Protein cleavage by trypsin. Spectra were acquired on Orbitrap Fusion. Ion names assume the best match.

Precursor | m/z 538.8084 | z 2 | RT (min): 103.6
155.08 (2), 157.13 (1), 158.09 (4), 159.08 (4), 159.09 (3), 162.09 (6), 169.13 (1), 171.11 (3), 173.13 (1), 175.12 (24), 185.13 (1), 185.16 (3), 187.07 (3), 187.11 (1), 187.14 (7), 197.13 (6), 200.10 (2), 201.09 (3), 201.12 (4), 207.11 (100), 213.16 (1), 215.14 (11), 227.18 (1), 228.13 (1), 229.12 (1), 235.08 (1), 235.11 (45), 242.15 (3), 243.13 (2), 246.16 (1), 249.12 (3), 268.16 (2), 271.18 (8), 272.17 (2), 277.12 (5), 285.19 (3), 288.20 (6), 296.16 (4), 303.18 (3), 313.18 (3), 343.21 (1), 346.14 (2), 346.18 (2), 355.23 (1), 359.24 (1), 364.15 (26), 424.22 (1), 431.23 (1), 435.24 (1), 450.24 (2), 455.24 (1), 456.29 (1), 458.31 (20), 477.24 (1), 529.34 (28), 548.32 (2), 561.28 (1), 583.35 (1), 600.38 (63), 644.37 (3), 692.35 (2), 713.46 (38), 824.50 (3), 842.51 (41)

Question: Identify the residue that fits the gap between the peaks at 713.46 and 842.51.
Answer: Measured gap 129.05 versus residue mass 129.04: a match to glutamate (E).

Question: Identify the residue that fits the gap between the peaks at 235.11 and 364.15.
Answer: Observed 129.04, residue mass 129.04, matched to glutamate (E).

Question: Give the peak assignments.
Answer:
175.12  y1
288.20  y2
458.31  y4
529.34  y5
600.38  y6
713.46  y7
842.51  y8
235.11  b2
364.15  b3
477.24  b4
158.09  y1-NH3
271.18  y2-NH3
583.35  y6-NH3
824.50  y8-H2O
346.14  b3-H2O
207.11  a2
157.13  IA-CO internal
171.11  GI internal
185.13  IA internal
200.10  AAG internal
215.14  EI-CO internal
227.18  IL internal
242.15  AGI internal
243.13  EI internal
249.12  FE-CO internal
277.12  FE internal
313.18  IAAG internal
355.23  AGIL internal

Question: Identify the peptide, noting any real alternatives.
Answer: SFEIAAGILR (0.99)

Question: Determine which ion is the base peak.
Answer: m/z 207.11 = a2; the first 2 residues (SF), charge 1+, minus CO.